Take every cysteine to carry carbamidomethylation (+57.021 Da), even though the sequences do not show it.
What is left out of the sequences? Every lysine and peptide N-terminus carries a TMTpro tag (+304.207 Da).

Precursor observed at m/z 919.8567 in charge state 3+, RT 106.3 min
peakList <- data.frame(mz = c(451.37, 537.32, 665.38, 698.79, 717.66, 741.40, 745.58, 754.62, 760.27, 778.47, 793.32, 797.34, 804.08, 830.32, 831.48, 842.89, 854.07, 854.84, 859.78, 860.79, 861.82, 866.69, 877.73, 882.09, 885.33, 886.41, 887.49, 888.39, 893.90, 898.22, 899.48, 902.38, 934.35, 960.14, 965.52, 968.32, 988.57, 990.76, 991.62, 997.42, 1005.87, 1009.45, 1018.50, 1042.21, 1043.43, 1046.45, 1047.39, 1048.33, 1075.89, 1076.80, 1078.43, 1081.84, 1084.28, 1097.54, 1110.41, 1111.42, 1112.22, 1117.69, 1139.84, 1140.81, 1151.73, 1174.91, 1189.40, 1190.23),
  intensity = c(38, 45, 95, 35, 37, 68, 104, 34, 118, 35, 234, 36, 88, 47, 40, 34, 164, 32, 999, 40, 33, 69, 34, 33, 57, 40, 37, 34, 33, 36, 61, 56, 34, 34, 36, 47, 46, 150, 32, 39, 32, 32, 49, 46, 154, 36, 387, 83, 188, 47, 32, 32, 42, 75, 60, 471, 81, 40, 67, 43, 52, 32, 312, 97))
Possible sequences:
1. FLKPPSSEVLCILGAGVQAY	secure
Modified residues: only the fixed ones
Calculated mass: 2756.5432 Da
Error: +1.8 ppm
Intensity explained: 33%
Cleavages seen: 6 of 19
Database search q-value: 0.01
Source protein: Ketimine reductase mu-crystallin (CRYM, Q14894)
Species: Homo sapiens
Stretches of unproven order: F1-L10, C11-I12, G16-V17, Q18-Y20
Fragment annotation:
b(15)++ 1111.42
b(13)++ 1047.39
b(17)++ 1189.40
b(14)++ 1075.89
b(10)++ 854.07
b(12)++ 990.76
y(8)-H2O 760.27
y(7) 665.38
y(8) 778.47

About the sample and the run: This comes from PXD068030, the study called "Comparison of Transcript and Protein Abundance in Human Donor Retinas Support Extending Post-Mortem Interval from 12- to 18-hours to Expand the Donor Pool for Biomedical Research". The sample was taken from Homo sapiens. Recorded for this sample: material: retina (macular punch inferior to fovea); mixed in multiplex: post-mortem interval 12 h and 18 h, 7 donors; fraction: high pH fraction 50% acetonitrile. The protease used was trypsin. The measurements used Orbitrap Eclipse as the mass spectrometer and CID for fragmentation. Fragment masses are of low resolution, good to about 0.5 m/z.